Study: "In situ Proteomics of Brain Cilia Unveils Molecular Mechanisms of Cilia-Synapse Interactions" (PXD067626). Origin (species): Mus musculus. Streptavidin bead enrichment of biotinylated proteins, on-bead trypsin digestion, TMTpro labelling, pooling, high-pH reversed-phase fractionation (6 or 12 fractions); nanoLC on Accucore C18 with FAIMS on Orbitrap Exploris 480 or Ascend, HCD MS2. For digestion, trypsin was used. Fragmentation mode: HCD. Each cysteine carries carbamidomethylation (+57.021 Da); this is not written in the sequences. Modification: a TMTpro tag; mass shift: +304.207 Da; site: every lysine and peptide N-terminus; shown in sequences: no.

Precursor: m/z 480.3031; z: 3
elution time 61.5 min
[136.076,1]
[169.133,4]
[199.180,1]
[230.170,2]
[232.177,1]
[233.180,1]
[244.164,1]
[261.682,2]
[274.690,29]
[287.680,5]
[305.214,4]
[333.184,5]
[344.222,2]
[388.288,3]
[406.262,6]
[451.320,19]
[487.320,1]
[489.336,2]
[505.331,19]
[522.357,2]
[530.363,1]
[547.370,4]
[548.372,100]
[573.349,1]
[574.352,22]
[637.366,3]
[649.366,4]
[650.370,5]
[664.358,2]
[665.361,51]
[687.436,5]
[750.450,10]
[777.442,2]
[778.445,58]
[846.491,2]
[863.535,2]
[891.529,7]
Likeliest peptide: TVCLIPK, 0.99
Molecular formula: C53[13C]14H117N11[15N]4O16S
Error: +0.0 ppm
From protein: Glycine dehydrogenase (decarboxylating), mitochondrial (Gldc, Q91W43)
Residues: 647-653
Residues the ladder does not order: none
Assigned peaks: {"y2++": 274.690, "whole tag": 305.214, "b1+": 406.262, "y1+": 451.320, "b2-H2O+": 487.320, "b2+": 505.331, "y2-H2O+": 530.363, "y2+": 548.372, "a3+": 637.366, "b3+": 665.361, "a4+": 750.450, "b4+": 778.445, "a5+": 863.535, "b5+": 891.529}